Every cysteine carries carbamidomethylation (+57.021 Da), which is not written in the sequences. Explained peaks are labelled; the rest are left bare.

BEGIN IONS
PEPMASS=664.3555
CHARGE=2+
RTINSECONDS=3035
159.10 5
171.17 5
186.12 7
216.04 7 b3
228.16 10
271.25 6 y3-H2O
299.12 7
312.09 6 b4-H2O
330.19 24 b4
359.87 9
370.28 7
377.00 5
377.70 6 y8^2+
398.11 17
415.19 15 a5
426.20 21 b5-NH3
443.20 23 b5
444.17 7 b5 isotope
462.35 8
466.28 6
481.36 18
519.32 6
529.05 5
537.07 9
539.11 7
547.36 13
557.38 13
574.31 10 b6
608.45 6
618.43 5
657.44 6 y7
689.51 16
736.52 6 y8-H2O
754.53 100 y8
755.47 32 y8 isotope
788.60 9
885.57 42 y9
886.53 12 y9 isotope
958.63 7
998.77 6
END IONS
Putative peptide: SGANIMPPSIAAAK [90%]
Modifications: none; Molecular formula: C57H98N16O18S; Monoisotopic mass: 1326.6966 Da; Share of listed intensity explained: 61%; Backbone bonds with an ion: 5 of 13; Source protein: Protein meaA (KEC54_01200, A0AAX3WFR7); Residues: 465-478; Organism: Methylorubrum extorquens; Measured neutral mass: 1326.696 Da; Stretches of unproven order: S1-A3, P8-K14

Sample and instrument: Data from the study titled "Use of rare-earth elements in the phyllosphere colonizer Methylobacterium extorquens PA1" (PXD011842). The origin of the sample is Methylorubrum extorquens PA1. Recorded for this sample: strain: PA1; material: bacterial cells. Peptides were generated by digestion with trypsin. Instrument used: Orbitrap Fusion. Fragmentation used: HCD. MS2 resolution: low (0.5 m/z tolerance).